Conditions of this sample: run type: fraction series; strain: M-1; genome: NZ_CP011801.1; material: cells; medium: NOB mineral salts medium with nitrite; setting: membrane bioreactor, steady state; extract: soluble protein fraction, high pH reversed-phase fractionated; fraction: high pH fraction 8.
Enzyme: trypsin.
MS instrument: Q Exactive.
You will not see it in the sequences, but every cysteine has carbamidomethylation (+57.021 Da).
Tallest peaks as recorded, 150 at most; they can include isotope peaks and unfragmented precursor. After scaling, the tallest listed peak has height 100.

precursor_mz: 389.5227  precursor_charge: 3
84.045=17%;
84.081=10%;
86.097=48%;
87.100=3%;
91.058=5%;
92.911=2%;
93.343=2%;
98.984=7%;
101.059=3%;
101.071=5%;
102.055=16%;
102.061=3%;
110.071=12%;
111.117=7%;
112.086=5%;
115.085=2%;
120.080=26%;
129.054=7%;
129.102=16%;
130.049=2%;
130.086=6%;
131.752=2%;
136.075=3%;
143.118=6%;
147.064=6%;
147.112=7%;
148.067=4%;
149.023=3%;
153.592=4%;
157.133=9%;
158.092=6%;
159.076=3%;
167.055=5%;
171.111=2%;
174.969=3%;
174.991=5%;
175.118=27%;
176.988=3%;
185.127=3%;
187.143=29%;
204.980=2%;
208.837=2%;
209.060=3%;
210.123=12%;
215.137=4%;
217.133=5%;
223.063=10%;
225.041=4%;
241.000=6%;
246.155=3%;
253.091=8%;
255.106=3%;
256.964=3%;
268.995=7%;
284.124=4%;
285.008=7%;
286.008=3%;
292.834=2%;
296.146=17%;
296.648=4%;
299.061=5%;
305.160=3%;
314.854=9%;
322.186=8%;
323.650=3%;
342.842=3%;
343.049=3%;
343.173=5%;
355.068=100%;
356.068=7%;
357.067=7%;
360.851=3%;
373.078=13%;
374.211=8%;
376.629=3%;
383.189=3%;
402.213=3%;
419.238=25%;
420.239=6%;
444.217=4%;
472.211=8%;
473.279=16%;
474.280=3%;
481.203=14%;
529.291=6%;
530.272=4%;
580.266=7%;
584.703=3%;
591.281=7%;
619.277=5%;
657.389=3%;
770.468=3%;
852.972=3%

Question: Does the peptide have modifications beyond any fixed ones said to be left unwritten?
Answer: No modifications to list.

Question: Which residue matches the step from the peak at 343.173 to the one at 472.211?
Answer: The distance between the peaks is 129.038, which fits the residue mass of glutamate (E), 129.043.

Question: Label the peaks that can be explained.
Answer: 175.118 is y1 +R, 322.186 is y2 +F, 419.238 is y3 +P, 210.123 is y3++, 343.173 is b3 +ADR, 472.211 is b4 +E, 619.277 is b5 +F, 158.092 is y1-NH3, 305.160 is y2-NH3, 402.213 is y3-NH3, 530.272 is y4-H2O, 159.076 is a2, 444.217 is a4, 84.045 is immonium E-H2O, 102.055 is immonium E, 112.086 is immonium R-NH3, 120.080 is immonium F, 420.239 is y3 isotope

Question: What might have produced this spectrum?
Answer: ADREFEPFR
Probability correct: 99%
Another precursor seems to contribute: HDLDVIVQAR, 3+, precursor 389.21. Ions: 246.155 is y2, 253.091 is b2, 374.211 is y3, 473.279 is y4, 481.203 is b4, 580.266 is b5